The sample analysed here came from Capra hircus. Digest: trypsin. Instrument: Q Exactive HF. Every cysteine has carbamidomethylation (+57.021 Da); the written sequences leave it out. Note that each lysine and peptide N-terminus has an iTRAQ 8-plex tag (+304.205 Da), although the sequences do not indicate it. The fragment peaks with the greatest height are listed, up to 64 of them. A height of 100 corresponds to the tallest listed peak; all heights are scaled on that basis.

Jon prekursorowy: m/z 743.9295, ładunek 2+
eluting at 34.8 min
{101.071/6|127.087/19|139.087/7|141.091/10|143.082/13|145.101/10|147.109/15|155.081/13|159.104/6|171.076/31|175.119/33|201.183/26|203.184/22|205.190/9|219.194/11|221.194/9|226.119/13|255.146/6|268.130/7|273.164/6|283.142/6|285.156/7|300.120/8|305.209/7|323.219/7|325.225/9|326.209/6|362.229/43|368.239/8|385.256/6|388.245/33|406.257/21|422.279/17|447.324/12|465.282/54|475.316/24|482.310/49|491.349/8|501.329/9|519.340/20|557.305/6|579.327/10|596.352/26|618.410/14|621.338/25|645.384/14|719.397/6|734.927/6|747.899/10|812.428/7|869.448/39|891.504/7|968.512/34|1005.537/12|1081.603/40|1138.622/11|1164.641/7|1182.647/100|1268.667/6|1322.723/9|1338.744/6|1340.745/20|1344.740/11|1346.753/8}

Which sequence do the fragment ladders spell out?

The precursor m/z of 743.9295 at charge 2+ translates to a neutral mass of 1485.844 Da.

y ladder as read from the C-terminus, with water plus a proton (19.018) as the base:
y1 175.119: +156.101 = R
y3 385.256: +210.137 = a mass that would fit L/I + P
y4 482.310: +97.054 = P
y5 596.352: +114.042 = N
y7 812.428: +216.076 = a mass that would fit D + T, or E + S
y8 869.448: +57.020 = G
y9 968.512: +99.064 = V
y10 1081.603: +113.091 = L/I
From the last y ion to the whole peptide (MH+): 405.25 = T with the terminal +304.21

b series, read from the N-terminus, starting from a proton (1.007):
b1 406.257: +405.250 = T with the terminal +304.21
b2 519.340: +113.083 = L/I
b3 618.410: +99.070 = V
b ion 891.504: +273.094 = a mass that would fit S + W
b ion 1005.537: +114.033 = N

The steps fix TLVG[216.076 Da]NP[210.137 Da]R, where a mass stands for residues that they leave open. Leu and Ile weigh the same, so both are written L.

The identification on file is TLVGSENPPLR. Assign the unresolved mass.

216.076: SE, 216.075 by calculation
210.137: PL, 210.137 by calculation
Its calculated mass is 1485.846 Da, and the precursor gives 1485.844.

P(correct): 0.99
Interpreted peaks: 1182.647 -> b9-NH3+, 465.282 -> y4-NH3+, 482.310 -> y4+, 1081.603 -> y10+, 869.448 -> y8+, 968.512 -> y9+, 175.119 -> y1+, 596.352 -> y5+, 406.257 -> b1+, 519.340 -> b2+, 618.410 -> b3+, 1005.537 -> b7+, 579.327 -> y5-NH3+, 501.329 -> b2-H2O+, 491.349 -> a2+, 891.504 -> b6+, 812.428 -> y7+, 734.927 -> prec-H2O++, 385.256 -> y3+